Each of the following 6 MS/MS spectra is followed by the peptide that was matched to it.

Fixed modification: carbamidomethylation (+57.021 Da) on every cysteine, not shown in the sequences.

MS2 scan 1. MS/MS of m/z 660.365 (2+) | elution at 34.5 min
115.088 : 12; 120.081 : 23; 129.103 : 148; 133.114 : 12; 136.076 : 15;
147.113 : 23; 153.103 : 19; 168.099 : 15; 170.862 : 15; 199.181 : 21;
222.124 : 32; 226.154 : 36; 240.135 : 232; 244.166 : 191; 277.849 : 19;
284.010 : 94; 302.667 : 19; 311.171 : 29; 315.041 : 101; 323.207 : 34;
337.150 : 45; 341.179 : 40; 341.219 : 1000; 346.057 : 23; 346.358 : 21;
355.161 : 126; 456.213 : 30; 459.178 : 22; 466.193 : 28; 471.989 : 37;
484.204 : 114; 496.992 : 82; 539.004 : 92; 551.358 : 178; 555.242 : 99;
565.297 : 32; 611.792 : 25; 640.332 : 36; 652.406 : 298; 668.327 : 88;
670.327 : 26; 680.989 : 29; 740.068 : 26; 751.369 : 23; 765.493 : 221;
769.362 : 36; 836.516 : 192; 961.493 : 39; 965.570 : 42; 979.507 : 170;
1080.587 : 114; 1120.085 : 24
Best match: [Gln->pyro-Glu]-QKDEAITPLPPK
Est. probability: 99%
Cleavages seen: 9 of 11; Organism: Homo sapiens
Fragment ions:
y1-H2O	129.10
y1	147.11
b2-H2O	222.12
y2-H2O	226.15
b2	240.14
y2	244.17
y3-H2O	323.21
b3-H2O	337.15
y3	341.22
b3	355.16
a4	456.21
b4-H2O	466.19
b4	484.20
y5	551.36
b5	555.24
a6	640.33
y6	652.41
b6	668.33
b7-H2O	751.37
y7	765.49
y8	836.52
b9-H2O	961.49
y9	965.57
b9	979.51
y10	1080.59

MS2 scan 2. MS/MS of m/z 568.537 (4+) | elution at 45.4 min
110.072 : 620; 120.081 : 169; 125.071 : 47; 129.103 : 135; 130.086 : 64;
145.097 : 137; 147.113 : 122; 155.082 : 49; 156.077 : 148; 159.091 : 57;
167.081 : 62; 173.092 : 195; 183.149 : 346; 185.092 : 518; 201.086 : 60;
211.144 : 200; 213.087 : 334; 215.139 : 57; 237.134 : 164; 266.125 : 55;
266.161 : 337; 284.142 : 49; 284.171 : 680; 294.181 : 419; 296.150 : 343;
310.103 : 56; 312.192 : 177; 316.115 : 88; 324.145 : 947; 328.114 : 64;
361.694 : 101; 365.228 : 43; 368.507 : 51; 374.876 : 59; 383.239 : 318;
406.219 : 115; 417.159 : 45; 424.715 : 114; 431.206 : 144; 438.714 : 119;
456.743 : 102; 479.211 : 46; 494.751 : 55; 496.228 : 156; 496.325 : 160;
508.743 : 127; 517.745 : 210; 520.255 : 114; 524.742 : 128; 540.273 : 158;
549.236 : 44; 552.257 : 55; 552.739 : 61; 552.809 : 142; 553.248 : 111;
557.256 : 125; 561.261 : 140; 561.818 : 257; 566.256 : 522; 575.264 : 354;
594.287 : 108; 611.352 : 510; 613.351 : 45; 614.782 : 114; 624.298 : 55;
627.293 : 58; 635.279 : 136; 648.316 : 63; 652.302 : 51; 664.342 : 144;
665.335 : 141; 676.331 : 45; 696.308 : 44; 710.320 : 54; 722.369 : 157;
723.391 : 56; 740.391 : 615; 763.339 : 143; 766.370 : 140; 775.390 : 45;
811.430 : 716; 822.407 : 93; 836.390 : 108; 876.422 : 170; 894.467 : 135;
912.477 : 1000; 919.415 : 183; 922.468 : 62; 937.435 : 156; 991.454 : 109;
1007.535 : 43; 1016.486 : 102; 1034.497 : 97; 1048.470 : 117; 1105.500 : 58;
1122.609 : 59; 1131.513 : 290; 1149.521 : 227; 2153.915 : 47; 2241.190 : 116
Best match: DPDGLHQLDGTPLTAEDIVHK
Est. probability: 90%
Other contenders: PDDGLHQLDGTPLTAEDIVHK (5%)
The order of two neighbouring residues is in doubt.
Cleavages seen: 16 of 20; Organism: Homo sapiens
Fragment ions under the best match:
H immonium	110.07
y1-H2O	129.10
y1-NH3	130.09
TA-CO internal	145.10
y1	147.11
TA-H2O internal	155.08
TA internal	173.09
PL-CO internal	183.15
a2	185.09
AE internal	201.09
PL internal	211.14
b2	213.09
LT internal	215.14
VH internal	237.13
HQ internal	266.13
y2-H2O	266.16
y2	284.17
TPL-H2O internal	294.18
b3-H2O	310.10
TPL internal	312.19
AED internal	316.12
b3	328.11
y6-H2O(2+)	361.69
y3-H2O	365.23
y10(3+)	374.88
y3	383.24
y7(2+)	406.22
TAED internal	417.16
b8(2+)	438.71
y8(2+)	456.74
b9(2+)	496.23
y4	496.33
PDGLH internal	520.26
b10(2+)	524.74
y10-H2O(2+)	552.81
y10(2+)	561.82
b11-H2O(2+)	566.26
b11(2+)	575.26
y5	611.35
b12-H2O(2+)	614.78
b6	635.28
y6	740.39
b7	763.34
b15(2+)	766.37
y7	811.43
b8	876.42
y8-H2O	894.47
y8	912.48
b9	991.45
b10	1048.47
y10	1122.61
b11-H2O	1131.51
b11	1149.52

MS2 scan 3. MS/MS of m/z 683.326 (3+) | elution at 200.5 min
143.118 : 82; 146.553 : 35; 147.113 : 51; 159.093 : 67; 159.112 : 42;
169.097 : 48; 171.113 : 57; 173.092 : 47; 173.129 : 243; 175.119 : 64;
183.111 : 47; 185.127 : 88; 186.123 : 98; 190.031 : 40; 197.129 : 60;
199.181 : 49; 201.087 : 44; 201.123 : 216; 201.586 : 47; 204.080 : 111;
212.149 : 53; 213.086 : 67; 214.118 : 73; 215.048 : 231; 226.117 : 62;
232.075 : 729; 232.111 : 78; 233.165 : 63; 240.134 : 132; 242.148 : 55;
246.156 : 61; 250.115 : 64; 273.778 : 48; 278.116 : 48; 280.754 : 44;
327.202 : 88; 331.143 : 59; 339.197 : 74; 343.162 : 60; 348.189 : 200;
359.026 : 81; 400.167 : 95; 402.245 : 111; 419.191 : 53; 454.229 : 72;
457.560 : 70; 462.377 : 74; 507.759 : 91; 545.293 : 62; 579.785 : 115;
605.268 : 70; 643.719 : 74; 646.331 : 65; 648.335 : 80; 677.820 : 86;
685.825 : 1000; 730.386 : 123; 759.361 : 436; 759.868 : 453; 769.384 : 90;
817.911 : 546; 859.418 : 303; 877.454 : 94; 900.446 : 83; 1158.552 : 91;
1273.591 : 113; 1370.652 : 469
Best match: ACVSIFPDSGHFNVDNIR
Est. probability: 99%
Cleavages seen: 11 of 17; Organism: Homo sapiens
Fragment ions:
SI-CO internal	173.13
y1	175.12
SI-H2O internal	183.11
NV-CO internal	186.12
SI internal	201.12
a2	204.08
PD internal	213.09
NV internal	214.12
b2	232.08
b3	331.14
DNI internal	343.16
SIF internal	348.19
b4-H2O	400.17
y3	402.25
y8(2+)	507.76
y10(2+)	579.79
y12(2+)	685.83
y6	730.39
y13(2+)	759.36
y13(2+) isotope	759.87
y15(2+)	859.42
y7	877.45
y16-NH3(2+)	900.45
y11	1273.59
y12	1370.65

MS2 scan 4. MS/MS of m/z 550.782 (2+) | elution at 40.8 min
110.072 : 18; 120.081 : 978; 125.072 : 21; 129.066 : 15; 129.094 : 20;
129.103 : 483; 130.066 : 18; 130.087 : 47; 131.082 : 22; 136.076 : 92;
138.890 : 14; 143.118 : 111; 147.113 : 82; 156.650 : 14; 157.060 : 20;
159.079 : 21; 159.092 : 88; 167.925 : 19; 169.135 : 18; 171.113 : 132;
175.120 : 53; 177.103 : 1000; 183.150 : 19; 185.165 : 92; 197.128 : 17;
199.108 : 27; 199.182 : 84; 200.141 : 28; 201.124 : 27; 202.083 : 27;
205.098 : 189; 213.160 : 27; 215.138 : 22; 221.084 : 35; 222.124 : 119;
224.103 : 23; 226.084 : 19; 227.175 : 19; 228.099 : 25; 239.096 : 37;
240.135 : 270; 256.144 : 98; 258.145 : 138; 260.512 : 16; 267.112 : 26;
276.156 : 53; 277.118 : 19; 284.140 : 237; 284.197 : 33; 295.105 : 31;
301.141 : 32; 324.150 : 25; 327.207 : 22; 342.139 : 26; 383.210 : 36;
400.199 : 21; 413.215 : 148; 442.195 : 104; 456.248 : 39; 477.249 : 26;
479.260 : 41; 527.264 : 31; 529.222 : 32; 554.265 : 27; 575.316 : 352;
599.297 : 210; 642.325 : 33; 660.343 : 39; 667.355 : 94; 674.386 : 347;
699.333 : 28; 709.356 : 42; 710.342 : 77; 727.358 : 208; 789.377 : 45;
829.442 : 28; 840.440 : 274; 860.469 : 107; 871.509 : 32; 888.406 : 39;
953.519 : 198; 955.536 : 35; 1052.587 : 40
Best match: M[Oxidation]LLQWHEK
Est. probability: 99%
Cleavages seen: 7 of 7; Organism: Homo sapiens
Fragment ions:
H immonium	110.07
y1-H2O	129.10
y1-NH3	130.09
y1	147.11
W immonium	159.09
b2-CH4SO	197.13
y2-H2O	258.15
y2	276.16
y3	413.22
y4	599.30
y5	727.36
y6	840.44
y7	953.52

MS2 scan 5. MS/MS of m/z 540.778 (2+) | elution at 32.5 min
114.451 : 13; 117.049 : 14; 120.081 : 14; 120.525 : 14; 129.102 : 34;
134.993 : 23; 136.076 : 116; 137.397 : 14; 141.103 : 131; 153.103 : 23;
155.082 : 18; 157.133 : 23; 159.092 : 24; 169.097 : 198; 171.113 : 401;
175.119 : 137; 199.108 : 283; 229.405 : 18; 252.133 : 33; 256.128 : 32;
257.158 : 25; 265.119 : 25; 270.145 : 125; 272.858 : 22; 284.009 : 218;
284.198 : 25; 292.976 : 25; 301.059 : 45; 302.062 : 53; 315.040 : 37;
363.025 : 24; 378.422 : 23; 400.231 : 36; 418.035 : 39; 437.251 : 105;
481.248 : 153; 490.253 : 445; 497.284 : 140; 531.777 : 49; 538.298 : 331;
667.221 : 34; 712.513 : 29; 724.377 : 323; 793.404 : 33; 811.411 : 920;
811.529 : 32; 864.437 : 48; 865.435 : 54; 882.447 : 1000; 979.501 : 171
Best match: TPASWTYVR
Est. probability: 99%
Cleavages seen: 7 of 8; Organism: Homo sapiens
Fragment ions:
Y immonium	136.08
PA-CO internal	141.10
W immonium	159.09
PA internal	169.10
a2	171.11
y1	175.12
b2	199.11
b3-H2O	252.13
PAS internal	256.13
y2-NH3	257.16
TY internal	265.12
b3	270.15
y3	437.25
y8-H2O(2+)	481.25
y8(2+)	490.25
precursor-H2O(2+)	531.78
y4	538.30
y5	724.38
y6-H2O	793.40
y6	811.41
y7-H2O	864.44
y7	882.45
y8	979.50

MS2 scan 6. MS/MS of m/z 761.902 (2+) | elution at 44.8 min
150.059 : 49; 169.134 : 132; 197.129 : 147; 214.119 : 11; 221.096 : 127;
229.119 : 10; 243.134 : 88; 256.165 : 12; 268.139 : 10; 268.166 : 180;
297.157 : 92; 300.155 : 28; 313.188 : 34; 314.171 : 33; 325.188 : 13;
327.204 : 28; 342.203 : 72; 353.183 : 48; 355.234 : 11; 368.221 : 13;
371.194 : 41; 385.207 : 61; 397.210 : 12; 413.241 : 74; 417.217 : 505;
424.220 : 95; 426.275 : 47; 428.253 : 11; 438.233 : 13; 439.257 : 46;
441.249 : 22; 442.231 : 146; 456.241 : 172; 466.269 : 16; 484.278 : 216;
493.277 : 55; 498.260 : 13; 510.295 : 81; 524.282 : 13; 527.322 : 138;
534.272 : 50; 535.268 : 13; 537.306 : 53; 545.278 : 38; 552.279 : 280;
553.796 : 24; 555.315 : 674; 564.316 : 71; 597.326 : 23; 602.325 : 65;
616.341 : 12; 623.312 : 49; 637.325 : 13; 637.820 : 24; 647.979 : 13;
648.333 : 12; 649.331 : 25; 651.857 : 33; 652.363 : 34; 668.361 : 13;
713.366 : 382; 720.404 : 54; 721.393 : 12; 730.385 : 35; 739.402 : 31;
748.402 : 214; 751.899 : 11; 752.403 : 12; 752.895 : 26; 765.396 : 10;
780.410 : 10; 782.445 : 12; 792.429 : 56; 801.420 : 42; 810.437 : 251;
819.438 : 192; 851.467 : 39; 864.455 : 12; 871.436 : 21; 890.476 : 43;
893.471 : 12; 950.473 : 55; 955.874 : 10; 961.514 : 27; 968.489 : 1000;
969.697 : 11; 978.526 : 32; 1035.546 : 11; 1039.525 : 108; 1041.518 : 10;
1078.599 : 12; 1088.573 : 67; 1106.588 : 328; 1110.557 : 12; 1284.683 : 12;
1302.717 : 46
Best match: LEVAAAPGTPAQPVAM
Est. probability: 99%
Cleavages seen: 11 of 15; Organism: Homo sapiens
Fragment ions:
y1	150.06
PV-CO internal	169.13
PV internal	197.13
AAA internal	214.12
y2	221.10
EV internal	229.12
b2	243.13
PVA internal	268.17
PAQ internal	297.16
EVA internal	300.16
VAAA internal	313.19
QPV internal	325.19
b3	342.20
PGTP internal	353.18
EVAA internal	371.19
b4	413.24
y4	417.22
PGTPA internal	424.22
b5-H2O	466.27
b5	484.28
PAQPV internal	493.28
a6	527.32
b6-H2O	537.31
y5	545.28
PGTPAQ internal	552.28
b6	555.32
PAQPVA internal	564.32
b7	652.36
y7	713.37
precursor-H2O(2+)	752.90
a9	782.45
b9-H2O	792.43
b9	810.44
y9	871.44
y10-H2O	950.47
y10	968.49
b11	978.53
y11	1039.53
b12-H2O	1088.57
b12	1106.59
y12	1110.56
b14	1302.72

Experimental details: Organism of origin: Homo sapiens. Fragmentation method: HCD.